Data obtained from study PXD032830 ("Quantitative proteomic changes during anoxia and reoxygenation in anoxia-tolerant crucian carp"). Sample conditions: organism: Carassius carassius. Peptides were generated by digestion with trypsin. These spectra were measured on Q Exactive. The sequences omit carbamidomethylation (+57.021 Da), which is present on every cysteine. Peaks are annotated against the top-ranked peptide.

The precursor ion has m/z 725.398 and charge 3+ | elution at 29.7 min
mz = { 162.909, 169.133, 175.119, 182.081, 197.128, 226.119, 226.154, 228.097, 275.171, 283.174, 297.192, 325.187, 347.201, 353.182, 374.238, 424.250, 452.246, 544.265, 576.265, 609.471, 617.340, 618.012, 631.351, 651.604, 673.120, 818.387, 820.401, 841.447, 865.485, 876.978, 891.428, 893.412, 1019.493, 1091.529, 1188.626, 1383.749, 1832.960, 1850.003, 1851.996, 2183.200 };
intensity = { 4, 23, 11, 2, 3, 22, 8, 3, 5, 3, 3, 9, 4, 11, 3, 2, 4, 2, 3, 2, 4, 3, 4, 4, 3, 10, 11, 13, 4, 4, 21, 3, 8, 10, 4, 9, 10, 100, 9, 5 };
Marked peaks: 1850.00 = y19+, 169.13 = internal-PV-CO, 226.12 = b3+, 841.45 = y9+, 175.12 = y1+, 1832.96 = y19-NH3+, 1383.75 = y14+, 325.19 = b4+, 226.15 = internal-PK, 876.98 = y18++, 197.13 = internal-PV, 297.19 = a4+
Candidate: GAPVPSGPKPFAARPTAAASPAR
Estimated probability: 0.90
PTMs: none
Elemental formula: C97H156N30O27
Calculated monoisotopic mass: 2173.1756 Da
Explained intensity: 59%
Bonds covered: 6 of 22